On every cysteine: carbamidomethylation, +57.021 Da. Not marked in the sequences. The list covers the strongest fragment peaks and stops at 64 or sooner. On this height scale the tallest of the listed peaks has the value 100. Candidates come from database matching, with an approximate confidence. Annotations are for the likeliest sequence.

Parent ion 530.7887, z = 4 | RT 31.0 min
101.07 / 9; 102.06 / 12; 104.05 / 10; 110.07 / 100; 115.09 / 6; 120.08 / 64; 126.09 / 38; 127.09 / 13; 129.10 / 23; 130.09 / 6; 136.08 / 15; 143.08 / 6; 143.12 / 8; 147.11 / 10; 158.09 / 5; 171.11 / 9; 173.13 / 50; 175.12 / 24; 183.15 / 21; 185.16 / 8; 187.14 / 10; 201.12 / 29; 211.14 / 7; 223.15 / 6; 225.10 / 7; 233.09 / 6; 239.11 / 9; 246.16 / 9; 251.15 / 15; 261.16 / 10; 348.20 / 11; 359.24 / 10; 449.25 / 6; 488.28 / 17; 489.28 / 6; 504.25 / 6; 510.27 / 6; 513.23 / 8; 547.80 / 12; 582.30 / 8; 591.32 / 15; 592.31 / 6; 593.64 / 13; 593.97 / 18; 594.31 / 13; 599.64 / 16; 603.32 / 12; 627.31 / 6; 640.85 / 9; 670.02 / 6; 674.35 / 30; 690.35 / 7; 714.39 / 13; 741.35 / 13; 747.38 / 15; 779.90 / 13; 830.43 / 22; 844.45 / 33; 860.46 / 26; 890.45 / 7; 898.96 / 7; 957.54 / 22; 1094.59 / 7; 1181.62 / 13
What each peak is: 175.12 is y1 | 246.16 is y2 | 359.24 is y3 | 488.28 is y4 | 674.35 is y6 | 844.45 is y7 | 957.54 is y8 | 1094.59 is y9 | 547.80 is y9++ | 1181.62 is y10 | 591.32 is y10++ | 640.85 is y11++ | 714.39 is y12++ | 779.90 is y13++ | 830.43 is y14++ | 898.96 is y15++ | 599.64 is y15+++ | 211.14 is b2 | 582.30 is b10++ | 158.09 is y1-NH3 | 890.45 is y15-NH3++ | 183.15 is a2 | 223.15 is int(LH-CO) | 225.10 is int(SH) | 233.09 is int(TM) | 239.11 is int(HT) | 251.15 is int(LH) | 348.20 is int(PLH) | 449.25 is int(PLHT) | 102.06 is E immonium | 104.05 is M immonium | 110.07 is H immonium | 120.08 is F immonium | 126.09 is K(ac)-NH3 immonium | 143.12 is K(ac) immonium
Top candidate: LPLHTMFVSHLK(ac)ADELAR
How sure: confident, 99%
Modified residues: acetylation on K12 | Calculated monoisotopic mass: 2119.1248 Da | Intensity explained: 63% | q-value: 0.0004 | Protein match: Alanine racemase N-terminal domain-containing protein (SCO3903, Q9X8T9) | Protein positions: 173-190 | Taxon: Streptomyces coelicolor | Neutral mass: 2119.126 Da | Residues whose order the peaks leave open: L1-P2, A13-D14

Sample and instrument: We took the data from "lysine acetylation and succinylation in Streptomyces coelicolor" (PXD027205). This sample is of Streptomyces coelicolor origin. Mycelium from TSB with 50 mM glucose was lysed in urea buffer with deacetylase inhibitors, TCA-precipitated and trypsin-digested. Acetyl- or succinyl-lysine peptides were enriched with antibody beads and run by nanoLC-MS/MS, data-dependent top 20, on a Q Exactive Orbitrap. Conditions of this sample: strain: M145; material: mycelium cells; medium: TSB with 50 mM glucose; time: log phase, 2 days. The protease used was trypsin. The fragmentation method was HCD, and the measurements were made on Q Exactive HF-X.